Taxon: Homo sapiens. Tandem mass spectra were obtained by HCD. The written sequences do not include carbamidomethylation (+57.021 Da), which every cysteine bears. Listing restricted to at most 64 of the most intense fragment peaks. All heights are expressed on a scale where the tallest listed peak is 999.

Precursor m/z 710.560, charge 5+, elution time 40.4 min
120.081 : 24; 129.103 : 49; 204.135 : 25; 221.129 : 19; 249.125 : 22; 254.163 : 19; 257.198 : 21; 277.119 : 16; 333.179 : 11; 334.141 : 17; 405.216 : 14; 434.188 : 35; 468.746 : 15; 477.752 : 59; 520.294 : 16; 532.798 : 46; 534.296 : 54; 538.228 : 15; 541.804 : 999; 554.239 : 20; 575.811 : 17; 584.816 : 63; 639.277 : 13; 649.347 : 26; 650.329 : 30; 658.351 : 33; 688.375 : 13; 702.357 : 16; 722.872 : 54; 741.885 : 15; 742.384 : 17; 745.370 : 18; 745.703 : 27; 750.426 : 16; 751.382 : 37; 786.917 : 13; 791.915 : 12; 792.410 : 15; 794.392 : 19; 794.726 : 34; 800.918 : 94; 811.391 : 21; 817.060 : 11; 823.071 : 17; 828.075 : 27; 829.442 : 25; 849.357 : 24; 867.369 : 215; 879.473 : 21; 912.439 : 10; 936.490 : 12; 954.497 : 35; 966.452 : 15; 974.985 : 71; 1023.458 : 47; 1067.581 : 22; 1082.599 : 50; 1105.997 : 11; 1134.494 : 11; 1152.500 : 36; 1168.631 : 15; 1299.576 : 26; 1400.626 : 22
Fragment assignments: {"204.135": "y2", "333.179": "y3", "829.442": "y8", "1082.599": "y10", "541.804": "y10^2", "741.885": "y14^2", "974.985": "y18^2", "650.329": "y18^3", "702.357": "y20^3", "745.370": "y21^3", "794.392": "y22^3", "828.075": "y23^3", "257.198": "b2", "129.103": "b2^2", "954.497": "b9", "477.752": "b9^2", "1067.581": "b10", "534.296": "b10^2", "1168.631": "b11", "584.816": "b11^2", "658.351": "b12^2", "722.872": "b13^2", "751.382": "b14^2", "800.918": "b15^2", "823.071": "b23^3", "532.798": "y10-H2O^2", "936.490": "b9-H2O", "468.746": "b9-H2O^2", "575.811": "b11-H2O^2", "649.347": "b12-H2O^2", "742.384": "b14-H2O^2", "791.915": "b15-H2O^2", "792.410": "b15-NH3^2", "221.129": "TF-CO internal", "249.125": "TF internal", "254.163": "PR internal", "277.119": "FE internal", "334.141": "FEG internal", "554.239": "PMTHS internal", "120.081": "imm F", "745.703": "y21^3 M+1", "794.726": "y22^3 M+1"}
Hits:
1. KKPPSEASELTFEGVPMTHSPTDPRPAKAEEGK [0.90]
Molecular formula: C154H246N42O52S
Monoisotopic mass: 3547.7617 Da
Bond coverage: 13 of 32
Protein match: Myosin light chain kinase 2, skeletal/cardiac muscle (MYLK2, Q9H1R3)
Location: 165-197
Organism: Homo sapiens
Order not fixed by the main ion series: P3-E9, P16-H19, S20-D23, P24-R25, P26-E30, G32-K33